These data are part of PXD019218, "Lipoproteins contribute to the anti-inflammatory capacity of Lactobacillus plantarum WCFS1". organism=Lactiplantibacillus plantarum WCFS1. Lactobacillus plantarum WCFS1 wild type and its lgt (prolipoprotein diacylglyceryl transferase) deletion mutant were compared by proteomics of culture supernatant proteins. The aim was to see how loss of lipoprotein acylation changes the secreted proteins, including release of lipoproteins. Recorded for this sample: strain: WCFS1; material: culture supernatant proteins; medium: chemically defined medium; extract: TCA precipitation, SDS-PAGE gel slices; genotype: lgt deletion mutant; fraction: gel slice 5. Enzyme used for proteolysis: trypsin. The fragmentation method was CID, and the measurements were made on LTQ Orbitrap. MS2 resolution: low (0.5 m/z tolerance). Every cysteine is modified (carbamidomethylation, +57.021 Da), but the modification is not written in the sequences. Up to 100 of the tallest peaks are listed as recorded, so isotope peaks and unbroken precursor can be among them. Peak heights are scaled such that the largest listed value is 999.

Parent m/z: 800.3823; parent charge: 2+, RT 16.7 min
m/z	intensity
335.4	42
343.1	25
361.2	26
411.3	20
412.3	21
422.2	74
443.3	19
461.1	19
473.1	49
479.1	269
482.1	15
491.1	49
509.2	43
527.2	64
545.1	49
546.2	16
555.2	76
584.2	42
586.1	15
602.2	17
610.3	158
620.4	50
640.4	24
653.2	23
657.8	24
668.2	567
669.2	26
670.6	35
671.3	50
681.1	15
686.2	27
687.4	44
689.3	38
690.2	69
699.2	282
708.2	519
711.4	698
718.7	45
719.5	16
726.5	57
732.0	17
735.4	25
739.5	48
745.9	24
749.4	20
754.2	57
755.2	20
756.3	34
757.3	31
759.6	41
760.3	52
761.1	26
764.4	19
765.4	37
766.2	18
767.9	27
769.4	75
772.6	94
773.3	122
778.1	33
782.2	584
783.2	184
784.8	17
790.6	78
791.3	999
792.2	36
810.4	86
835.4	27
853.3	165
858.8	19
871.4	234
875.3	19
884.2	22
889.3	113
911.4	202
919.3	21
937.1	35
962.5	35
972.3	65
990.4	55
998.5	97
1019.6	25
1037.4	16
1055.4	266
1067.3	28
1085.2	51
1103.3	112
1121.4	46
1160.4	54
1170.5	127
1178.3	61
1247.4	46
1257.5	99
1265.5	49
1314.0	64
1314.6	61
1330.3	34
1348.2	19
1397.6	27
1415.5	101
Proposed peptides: {"ALTGSDGSTVTMGSTSK": "99%"}
Modified residues: none
Calculated mass: 1598.7458 Da
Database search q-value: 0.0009
Peak annotations: 343.1 -> b4, 412.3 -> b5-H2O, 422.2 -> y4, 479.1 -> y5, 527.2 -> b6-H2O, 584.2 -> b7-H2O, 610.3 -> y6, 657.8 -> y14++, 671.3 -> b8-H2O, 689.3 -> b8, 708.2 -> y15++, 711.4 -> y7, 773.3 -> b9-NH3, 791.3 -> prec-H2O++, 810.4 -> y8, 871.4 -> b10-H2O, 889.3 -> b10, 911.4 -> y9, 962.5 -> a11, 990.4 -> b11, 998.5 -> y10, 1055.4 -> y11, 1103.3 -> b12-H2O, 1121.4 -> b12, 1170.5 -> y12, 1257.5 -> y13, 1265.5 -> b14, 1314.6 -> y14, 1397.6 -> y15-H2O, 1415.5 -> y15